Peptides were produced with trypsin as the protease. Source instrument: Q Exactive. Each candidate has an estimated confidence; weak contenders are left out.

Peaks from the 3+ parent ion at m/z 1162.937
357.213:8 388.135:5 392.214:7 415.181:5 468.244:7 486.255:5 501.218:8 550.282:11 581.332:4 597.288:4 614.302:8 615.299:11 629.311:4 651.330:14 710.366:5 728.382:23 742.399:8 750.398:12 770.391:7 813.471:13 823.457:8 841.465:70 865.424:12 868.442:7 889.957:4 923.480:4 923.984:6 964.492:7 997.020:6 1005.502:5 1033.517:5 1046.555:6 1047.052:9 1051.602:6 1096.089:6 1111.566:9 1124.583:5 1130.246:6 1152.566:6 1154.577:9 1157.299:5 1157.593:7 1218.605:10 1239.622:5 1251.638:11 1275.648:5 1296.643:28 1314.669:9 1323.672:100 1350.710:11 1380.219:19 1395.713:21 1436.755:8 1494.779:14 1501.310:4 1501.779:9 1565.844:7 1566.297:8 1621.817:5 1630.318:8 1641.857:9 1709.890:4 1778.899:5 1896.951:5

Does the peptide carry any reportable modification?
No, nothing to report.

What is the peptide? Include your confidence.
VKEEELLPIGAEITADHFVVGQFVDVTGTSTGK
Estimated probability: 99%
Alternative assignments: none

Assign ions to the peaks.
357.21 b3, 388.14 internal-EEE, 392.21 y4, 468.24 b4-H2O, 486.26 b4, 501.22 internal-EEEL, 550.28 y6, 581.33 b11-H2O^2+, 597.29 b5-H2O, 615.30 b5, 651.33 y7, 710.37 b6-H2O, 728.38 b6, 750.40 y8, 813.47 a7, 823.46 b7-H2O, 841.47 b7, 865.42 y9, 889.96 y17^2+, 923.48 b17^2+, 923.98 b17^2+ isotope, 964.49 y10, 997.02 b18^2+, 1033.52 y20^2+, 1046.56 b19^2+, 1047.05 b19^2+ isotope, 1051.60 b9, 1096.09 b20^2+, 1111.57 y11, 1154.58 y22^2+, 1218.61 y24^2+, 1239.62 y12, 1296.64 y13, 1314.67 y26-H2O^2+, 1323.67 y26^2+, 1380.22 y27^2+, 1395.71 y14, 1436.76 y28^2+, 1494.78 y15, 1621.82 y31-NH3^2+, 1630.32 y31^2+, 1641.86 y16, 1778.90 y17

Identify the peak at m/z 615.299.
m/z 615.299 is due to b5, that is, the first 5 residues (VKEEE), charge 1+.

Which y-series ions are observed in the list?
y4, y6, y7, y8, y9, y10, y11, y12, y13, y14, y15, y16, y17, y20, y22, y24, y26, y27, y28 and y31.